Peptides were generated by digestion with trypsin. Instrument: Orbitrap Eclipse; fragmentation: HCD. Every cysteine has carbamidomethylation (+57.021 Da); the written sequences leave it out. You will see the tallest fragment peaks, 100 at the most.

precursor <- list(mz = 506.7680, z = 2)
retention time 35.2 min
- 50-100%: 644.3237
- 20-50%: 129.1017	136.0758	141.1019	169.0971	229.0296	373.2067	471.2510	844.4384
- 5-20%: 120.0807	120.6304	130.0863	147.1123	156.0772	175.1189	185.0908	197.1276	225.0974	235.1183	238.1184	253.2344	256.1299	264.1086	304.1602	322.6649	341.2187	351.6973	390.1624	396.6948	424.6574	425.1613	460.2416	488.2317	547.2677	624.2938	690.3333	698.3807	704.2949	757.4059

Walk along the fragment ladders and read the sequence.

Precursor at m/z 506.7680 and 2+, hence neutral mass 1011.521 Da.

Stepping through the y ions from the C-terminus, beginning from water plus a proton (19.018):
y1 147.1123: +128.0945 = K
y3 373.2067: +226.0944 = a gap that may be E + P (this step gives no order)
y4 460.2416: +87.0349 = S
y5 547.2677: +87.0261 = S
y6 644.3237: +97.0560 = P
y7 757.4059: +113.0822 = L/I
y8 844.4384: +87.0325 = S
Beyond the last y ion, up to the whole peptide (MH+): 168.09 = a gap that may be A + P (this step gives no order)

b series (read from the N-terminus; start 1.007, a proton):
b2 169.0971: +168.0898 = a gap that may be A + P (this step gives no order)
b3 256.1299: +87.0328 = S

From these steps alone: <gap 168.0898>SLPSS<gap 226.0944>K. Mass does not tell L from I, so L stands for either.

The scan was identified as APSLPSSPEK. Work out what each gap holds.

AP accounts for the 168.0898 gap (calc. 168.090).
PE accounts for the 226.0944 gap (calc. 226.095).
The peptide's calculated mass is 1011.524 Da.

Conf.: 99%
Assignments: 644.3237 (y6), 844.4384 (y8), 129.1017 (y1-H2O), 141.1019 (a2), 373.2067 (y3), 471.2510 (y9^2), 169.0971 (b2), 147.1123 (y1), 130.0863 (y1-NH3), 757.4059 (y7), 185.0908 (internal-PS), 238.1184 (b3-H2O), 322.6649 (y6^2), 256.1299 (b3), 460.2416 (y4), 547.2677 (y5)